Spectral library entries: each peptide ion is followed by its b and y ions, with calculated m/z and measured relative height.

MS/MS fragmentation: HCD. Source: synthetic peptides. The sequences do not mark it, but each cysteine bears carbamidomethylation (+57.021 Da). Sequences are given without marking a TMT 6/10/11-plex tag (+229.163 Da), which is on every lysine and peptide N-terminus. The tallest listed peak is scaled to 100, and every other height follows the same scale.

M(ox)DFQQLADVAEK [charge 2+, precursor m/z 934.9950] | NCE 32
376.276	71 = y1
377.206	13 = b1
492.233	28 = b2
505.318	42 = y2
576.355	56 = y3
639.301	12 = b3
675.424	100 = y4
767.360	15 = b4
790.451	40 = y5
861.488	57 = y6
895.418	17 = b5
974.572	37 = y7
1008.502	14 = b6
1079.539	8 = b7
1102.631	27 = y8
1194.566	25 = b8
1230.689	23 = y9
1293.635	9 = b9
1364.672	6 = b10
1377.758	38 = y10
1492.785	19 = y11

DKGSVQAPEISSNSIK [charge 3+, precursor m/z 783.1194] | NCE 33
345.197	12 = b1
351.731	3 = b2++
376.276	55 = y1
380.242	3 = b3++
423.758	27 = b4++
473.292	27 = b5++
489.360	17 = y2
537.321	100 = b6++
572.840	52 = b7++
576.392	21 = y3
602.343	3 = y9++
621.366	5 = b8++
685.888	24 = b9++
690.435	11 = y4
702.455	3 = b2
742.430	4 = b10++
759.477	4 = b3
777.467	19 = y5
785.946	2 = b11++
846.509	9 = b4
864.499	26 = y6
945.577	8 = b5
977.583	7 = y7
1073.635	13 = b6
1106.625	2 = y8
1144.673	8 = b7
1203.678	9 = y9
1274.715	2 = y10
1370.768	1 = b9

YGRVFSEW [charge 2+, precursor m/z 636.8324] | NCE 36
205.097	100 = y1
334.140	7 = y2
353.216	7 = b4++
393.234	32 = b1
426.750	14 = b5++
450.255	18 = b2
470.266	30 = b6++
534.787	98 = b7++
606.356	11 = b3
852.493	11 = b5
880.431	43 = y7
1068.568	14 = b7

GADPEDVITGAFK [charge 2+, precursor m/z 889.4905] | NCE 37
287.192	5 = b1
358.229	8 = b2
376.276	17 = y1
473.256	100 = b3
523.344	12 = y2
570.308	1 = b4
594.381	5 = y3
651.403	13 = y4
699.351	3 = b5
752.450	17 = y5
814.378	26 = b6
865.534	9 = y6
913.446	10 = b7
964.603	10 = y7
1026.531	4 = b8
1079.630	3 = y8
1127.578	2 = b9
1184.600	2 = b10
1208.672	2 = y9
1255.637	3 = b11
1305.725	25 = y10
1402.705	1 = b12
1420.752	2 = y11

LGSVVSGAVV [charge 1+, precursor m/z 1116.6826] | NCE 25
343.254	10 = b1
400.276	5 = b2
487.308	10 = b3
586.376	37 = b4
685.445	64 = b5
772.477	35 = b6
774.436	2 = y9
829.498	20 = b7
900.535	71 = b8
999.604	100 = b9

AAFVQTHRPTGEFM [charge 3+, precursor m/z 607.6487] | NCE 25
150.058	39 = y1
297.127	37 = y2
301.207	1 = b1
372.244	3 = b2
487.729	7 = y8++
492.777	5 = b7++
519.313	18 = b3
538.253	6 = y9++
570.827	32 = b8++
618.381	17 = b4
669.878	6 = b10++
681.291	9 = y6
698.388	6 = b11++
746.440	6 = b5
762.910	100 = b12++
836.444	44 = b13++
847.488	4 = b6
974.451	6 = y8
1075.499	6 = y9
1203.557	1 = y10